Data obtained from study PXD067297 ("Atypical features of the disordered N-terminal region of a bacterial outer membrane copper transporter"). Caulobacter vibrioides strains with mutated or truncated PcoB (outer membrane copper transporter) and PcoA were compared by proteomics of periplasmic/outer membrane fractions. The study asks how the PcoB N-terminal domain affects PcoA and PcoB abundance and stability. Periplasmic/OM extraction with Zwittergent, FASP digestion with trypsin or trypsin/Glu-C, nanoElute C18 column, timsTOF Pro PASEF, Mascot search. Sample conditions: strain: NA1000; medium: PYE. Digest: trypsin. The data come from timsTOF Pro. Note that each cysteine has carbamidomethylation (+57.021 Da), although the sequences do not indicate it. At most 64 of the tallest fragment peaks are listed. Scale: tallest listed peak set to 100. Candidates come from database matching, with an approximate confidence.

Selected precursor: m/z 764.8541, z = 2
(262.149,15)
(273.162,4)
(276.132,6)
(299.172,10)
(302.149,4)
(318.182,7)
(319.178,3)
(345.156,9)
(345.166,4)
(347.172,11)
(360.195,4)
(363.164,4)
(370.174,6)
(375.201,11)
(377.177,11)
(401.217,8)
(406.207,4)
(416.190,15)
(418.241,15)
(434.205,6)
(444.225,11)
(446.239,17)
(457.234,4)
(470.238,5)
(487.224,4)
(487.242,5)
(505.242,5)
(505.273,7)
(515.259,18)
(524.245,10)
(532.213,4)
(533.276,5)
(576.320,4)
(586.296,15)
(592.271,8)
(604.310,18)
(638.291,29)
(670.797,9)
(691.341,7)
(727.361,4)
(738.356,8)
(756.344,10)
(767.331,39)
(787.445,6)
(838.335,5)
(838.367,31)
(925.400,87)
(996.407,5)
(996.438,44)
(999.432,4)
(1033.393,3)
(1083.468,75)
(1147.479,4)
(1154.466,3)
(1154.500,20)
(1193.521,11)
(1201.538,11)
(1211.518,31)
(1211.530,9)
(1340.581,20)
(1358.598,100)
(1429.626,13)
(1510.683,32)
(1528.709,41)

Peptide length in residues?
15 residues long.

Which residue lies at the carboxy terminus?
Arginine, symbol R.

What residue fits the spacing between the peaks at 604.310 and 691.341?
The observed gap, 87.031, agrees with the residue mass of serine (S), 87.032.

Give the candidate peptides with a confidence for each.
VAFGASASAENFDSR
Certainty: 99%

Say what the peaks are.
m/z 262.149: y2
m/z 276.132: int AFG
m/z 318.182: b3
m/z 347.172: int AFGA
m/z 363.164: int FGAS
m/z 375.201: b4
m/z 377.177: y3
m/z 446.239: b5
m/z 505.273: a6
m/z 515.259: b6-18
m/z 524.245: y4
m/z 533.276: b6
m/z 586.296: b7-18
m/z 604.310: b7
m/z 638.291: y5
m/z 670.797: y13-18^2
m/z 691.341: b8
m/z 756.344: parent-17^2
m/z 767.331: y6
m/z 838.367: y7
m/z 925.400: y8
m/z 996.438: y9
m/z 1083.468: y10
m/z 1154.500: y11
m/z 1193.521: y12-18
m/z 1211.530: y12
m/z 1340.581: y13-18
m/z 1358.598: y13
m/z 1429.626: y14
m/z 1528.709: parent